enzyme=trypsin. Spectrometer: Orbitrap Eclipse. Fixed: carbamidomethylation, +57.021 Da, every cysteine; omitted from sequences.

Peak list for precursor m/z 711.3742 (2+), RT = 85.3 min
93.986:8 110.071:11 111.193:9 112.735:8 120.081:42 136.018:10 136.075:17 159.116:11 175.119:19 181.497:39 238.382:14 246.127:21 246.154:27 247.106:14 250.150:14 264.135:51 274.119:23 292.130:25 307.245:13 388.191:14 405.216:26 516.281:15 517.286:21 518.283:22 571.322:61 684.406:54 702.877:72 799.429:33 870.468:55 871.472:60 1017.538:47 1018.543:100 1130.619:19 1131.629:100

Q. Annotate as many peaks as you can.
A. [(120.08, "F immonium"), (136.08, "Y immonium"), (175.12, "y(1)"), (246.15, "y(2)"), (264.14, "a(2)"), (274.12, "b(2)-18"), (292.13, "b(2)"), (388.19, "b(3)-17"), (405.22, "b(3)"), (571.32, "y(5)"), (684.41, "y(6)"), (799.43, "y(7)"), (870.47, "y(8)"), (871.47, "y(8) isotope"), (1017.54, "y(9)"), (1130.62, "y(10)")]

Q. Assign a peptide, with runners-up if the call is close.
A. QYLFADLPVEAR, probability 0.99